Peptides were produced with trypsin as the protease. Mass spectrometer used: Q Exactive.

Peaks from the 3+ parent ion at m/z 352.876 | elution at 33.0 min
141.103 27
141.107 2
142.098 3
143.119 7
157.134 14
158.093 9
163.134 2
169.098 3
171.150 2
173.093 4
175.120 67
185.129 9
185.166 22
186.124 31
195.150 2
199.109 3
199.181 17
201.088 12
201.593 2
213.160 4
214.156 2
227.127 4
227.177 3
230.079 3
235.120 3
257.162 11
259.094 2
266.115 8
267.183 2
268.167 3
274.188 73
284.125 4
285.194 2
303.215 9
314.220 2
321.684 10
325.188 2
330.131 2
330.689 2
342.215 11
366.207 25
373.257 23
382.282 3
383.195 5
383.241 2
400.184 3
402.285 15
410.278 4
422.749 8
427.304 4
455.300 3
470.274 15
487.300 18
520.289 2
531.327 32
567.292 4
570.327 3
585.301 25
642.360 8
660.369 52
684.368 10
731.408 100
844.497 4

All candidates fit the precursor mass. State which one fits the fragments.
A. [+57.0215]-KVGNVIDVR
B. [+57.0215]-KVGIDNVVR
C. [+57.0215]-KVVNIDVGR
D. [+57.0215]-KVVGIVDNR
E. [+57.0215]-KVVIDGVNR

B fits best. b and y ions with a match: 5 for A, 10 for B, 3 for C, 3 for D and 3 for E.

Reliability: strong, 85%
Close rivals: K[+57.0215]VGIDNVVR [very weak, 5%]
Annotated peaks (first sequence):
158.093 → y(1)-17
175.120 → y(1)
186.124 → b(1)
230.079 → int DN
257.162 → y(2)-17
267.183 → b(2)-18
268.167 → b(2)-17
274.188 → y(2)
285.194 → b(2)
314.220 → a(3)
325.188 → b(3)-17
342.215 → b(3)
373.257 → y(3)
400.184 → int GIDN
427.304 → a(4)
455.300 → b(4)
470.274 → y(4)-17
487.300 → y(4)
570.327 → b(5)
585.301 → y(5)-17
684.368 → b(6)